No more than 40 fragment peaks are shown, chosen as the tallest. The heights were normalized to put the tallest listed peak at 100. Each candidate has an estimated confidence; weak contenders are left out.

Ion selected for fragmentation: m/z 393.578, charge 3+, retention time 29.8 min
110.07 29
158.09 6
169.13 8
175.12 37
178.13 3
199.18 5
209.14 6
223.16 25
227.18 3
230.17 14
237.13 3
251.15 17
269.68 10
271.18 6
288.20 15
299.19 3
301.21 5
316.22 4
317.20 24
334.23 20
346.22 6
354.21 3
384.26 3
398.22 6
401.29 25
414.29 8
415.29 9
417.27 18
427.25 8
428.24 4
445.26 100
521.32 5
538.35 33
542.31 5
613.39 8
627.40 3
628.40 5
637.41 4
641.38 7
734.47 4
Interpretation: (+229.16)-SQPVHILR
Posterior probability: 99%
Elemental formula: C50[13C]4H92N15[15N]O13
Monoisotopic mass: 1177.7134 Da
Matched intensity: 82%
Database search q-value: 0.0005
Protein: Growth factor receptor-bound protein 10 (Grb10, Q60760)
Location: 58-65
Neutral mass: 1177.712 Da
Stretches of unproven order: none
Annotation: 110.07 immonium H, 158.09 y1-NH3, 175.12 y1, 199.18 internal IL-CO, 223.16 internal HI-CO, 227.18 internal IL, 230.17 whole tag, 237.13 internal VH, 251.15 internal HI, 269.68 y4 2+, 271.18 y2-NH3, 288.20 y2, 317.20 b1, 384.26 y3-NH3, 401.29 y3, 417.27 a2, 427.25 b2-H2O, 428.24 b2-NH3, 445.26 b2, 521.32 y4-NH3, 538.35 y4, 542.31 b3, 613.39 a4, 637.41 y5, 641.38 b4, 734.47 y6

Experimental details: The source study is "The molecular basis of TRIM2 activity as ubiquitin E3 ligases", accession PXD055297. The study covers Homo sapiens and Mus musculus. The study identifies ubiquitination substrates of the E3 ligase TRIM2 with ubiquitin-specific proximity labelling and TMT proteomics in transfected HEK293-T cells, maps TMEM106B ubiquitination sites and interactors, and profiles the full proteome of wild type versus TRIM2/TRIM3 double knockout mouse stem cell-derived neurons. Sample details: method: TMT isobaric labelling, high pH reversed-phase fractionation, nanoLC-MS/MS DDA; fraction: fraction 10. Digestion of the proteins employed trypsin. Fragmentation mode: HCD.